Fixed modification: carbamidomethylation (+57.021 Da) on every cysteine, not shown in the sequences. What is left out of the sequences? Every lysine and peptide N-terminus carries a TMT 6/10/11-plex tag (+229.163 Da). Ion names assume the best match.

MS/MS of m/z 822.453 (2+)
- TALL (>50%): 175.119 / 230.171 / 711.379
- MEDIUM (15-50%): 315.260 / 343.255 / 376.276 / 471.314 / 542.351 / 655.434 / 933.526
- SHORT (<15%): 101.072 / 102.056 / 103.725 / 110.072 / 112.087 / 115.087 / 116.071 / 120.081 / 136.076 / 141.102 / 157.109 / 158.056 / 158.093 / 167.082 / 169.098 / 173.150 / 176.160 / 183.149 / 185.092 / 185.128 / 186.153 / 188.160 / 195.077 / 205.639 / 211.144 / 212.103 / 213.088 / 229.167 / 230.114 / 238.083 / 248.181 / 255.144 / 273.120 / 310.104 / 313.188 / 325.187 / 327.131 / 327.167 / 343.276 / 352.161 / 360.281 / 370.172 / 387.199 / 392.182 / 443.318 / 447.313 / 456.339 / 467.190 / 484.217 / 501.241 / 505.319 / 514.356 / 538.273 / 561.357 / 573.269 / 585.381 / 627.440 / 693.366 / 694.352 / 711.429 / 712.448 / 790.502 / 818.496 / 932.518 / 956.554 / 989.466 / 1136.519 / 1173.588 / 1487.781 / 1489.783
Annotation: cleaved tag = 230.17 | y6 = 711.38 | y1 = 175.12 | b6 = 933.53 | b1 = 343.26 | b2 = 471.31 | b3 = 542.35 | b4 = 655.43 | a1 = 315.26 | internal PIN = 325.19 | internal NP = 212.10 | y3-NH3 = 370.17 | y3 = 387.20 | y4-NH3 = 484.22 | internal DP = 213.09 | a3 = 514.36 | a2 = 443.32 | internal PI-CO = 183.15 | internal PI = 211.14 | Imm-Y = 136.08 | y1-NH3 = 158.09 | y6-NH3 = 694.35 | b5 = 818.50 | a4 = 627.44 | y2-NH3 = 273.12 | internal QAL = 313.19 | y6-H2O = 693.37 | y8 = 989.47 | y4 = 501.24 | internal NPD = 327.13 | Imm-Q = 101.07 | y1-H2O = 157.11 | internal LYD = 392.18 | internal DP-CO = 185.09 | a5 = 790.50 | y10 = 1173.59 | Imm-R-NH3 = 112.09 | internal AL = 185.13
First choice: LQALYDPINPDR
Estimated confidence: toss-up
Lower-ranked matches: IQALYDPINPDR, toss-up
Neutral mass: 1642.891 Da

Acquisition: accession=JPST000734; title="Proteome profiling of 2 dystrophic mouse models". Sample origin: Mus musculus. Protease: trypsin. Instrument: Q Exactive (fragmentation by HCD).